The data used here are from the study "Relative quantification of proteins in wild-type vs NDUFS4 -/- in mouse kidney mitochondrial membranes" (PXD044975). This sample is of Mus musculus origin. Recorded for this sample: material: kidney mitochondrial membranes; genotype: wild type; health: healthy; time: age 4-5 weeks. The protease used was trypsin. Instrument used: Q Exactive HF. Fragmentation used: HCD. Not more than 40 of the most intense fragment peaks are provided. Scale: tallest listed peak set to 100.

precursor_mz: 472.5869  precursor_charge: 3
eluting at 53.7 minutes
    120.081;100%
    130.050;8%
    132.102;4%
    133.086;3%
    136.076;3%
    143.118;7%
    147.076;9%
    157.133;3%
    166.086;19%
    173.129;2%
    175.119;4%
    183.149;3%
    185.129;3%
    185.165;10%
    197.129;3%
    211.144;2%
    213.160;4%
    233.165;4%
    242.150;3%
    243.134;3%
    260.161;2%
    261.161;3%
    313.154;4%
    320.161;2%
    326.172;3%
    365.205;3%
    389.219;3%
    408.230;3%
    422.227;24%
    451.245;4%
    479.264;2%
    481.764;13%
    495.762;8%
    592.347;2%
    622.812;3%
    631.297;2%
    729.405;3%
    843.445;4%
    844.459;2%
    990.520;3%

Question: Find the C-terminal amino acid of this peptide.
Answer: Phenylalanine, symbol F.

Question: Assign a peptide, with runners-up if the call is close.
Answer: LVEHLHNFIFF
ID confidence: 99%
Close rivals: none close

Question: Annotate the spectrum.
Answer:
imm F	120.081
y1	166.086
a2	185.165
b2	213.160
int. FI-CO	233.165
int. FI	261.161
y2	313.154
b6(2+)	365.205
y3-H2O	408.230
b7(2+)	422.227
b4	479.264
b8(2+)	495.762
b5	592.347
b6	729.405
b7	843.445
b8	990.520

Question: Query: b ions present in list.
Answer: b2, b4, b5, b6, b7 and b8.

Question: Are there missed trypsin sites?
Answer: Missed cleavages: none.